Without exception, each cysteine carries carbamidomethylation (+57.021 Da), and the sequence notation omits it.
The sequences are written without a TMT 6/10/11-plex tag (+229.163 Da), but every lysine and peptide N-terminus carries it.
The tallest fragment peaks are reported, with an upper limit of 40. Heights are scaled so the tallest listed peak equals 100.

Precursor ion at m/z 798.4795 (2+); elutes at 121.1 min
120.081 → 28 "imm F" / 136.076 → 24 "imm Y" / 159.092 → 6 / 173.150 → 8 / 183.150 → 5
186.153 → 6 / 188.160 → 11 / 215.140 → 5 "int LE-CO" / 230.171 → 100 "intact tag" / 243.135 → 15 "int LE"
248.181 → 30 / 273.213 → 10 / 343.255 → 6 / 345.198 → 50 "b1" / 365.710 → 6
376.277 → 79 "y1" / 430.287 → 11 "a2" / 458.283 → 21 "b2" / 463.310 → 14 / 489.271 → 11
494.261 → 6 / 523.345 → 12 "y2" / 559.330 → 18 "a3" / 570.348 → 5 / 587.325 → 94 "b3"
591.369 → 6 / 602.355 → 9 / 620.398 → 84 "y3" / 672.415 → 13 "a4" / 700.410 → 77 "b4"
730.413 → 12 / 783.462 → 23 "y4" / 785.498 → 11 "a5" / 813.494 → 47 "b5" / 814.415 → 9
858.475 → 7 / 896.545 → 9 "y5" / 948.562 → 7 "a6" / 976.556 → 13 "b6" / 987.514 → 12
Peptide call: DLELLYPFK
Chance of being right: 99%
Chemical formula: C72[13C]8H124N12[15N]2O19 | Share of listed intensity explained: 81% | Cleavages seen: 8 of 8 | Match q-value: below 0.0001 | Species: Mus musculus | Stretches of unproven order: none

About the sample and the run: Material from Mus musculus was analysed. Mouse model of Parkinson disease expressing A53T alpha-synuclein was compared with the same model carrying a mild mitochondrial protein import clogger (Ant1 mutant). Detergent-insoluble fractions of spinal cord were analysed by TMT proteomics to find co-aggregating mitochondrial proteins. Triton X-100 insoluble spinal cord fraction, EasyPep trypsin/Lys-C digestion, TMT labelling, pooled, high-pH reversed-phase fractionation into 8 fractions, 135 min nanoLC gradient, Orbitrap Fusion Lumos, MS2 at 50k resolution. Recorded for this sample: material: spinal cord, Triton X-100 insoluble fraction; extract: 0.5% Triton X-100 insoluble fraction. Digestion was done with trypsin. MS used: Orbitrap Fusion Lumos.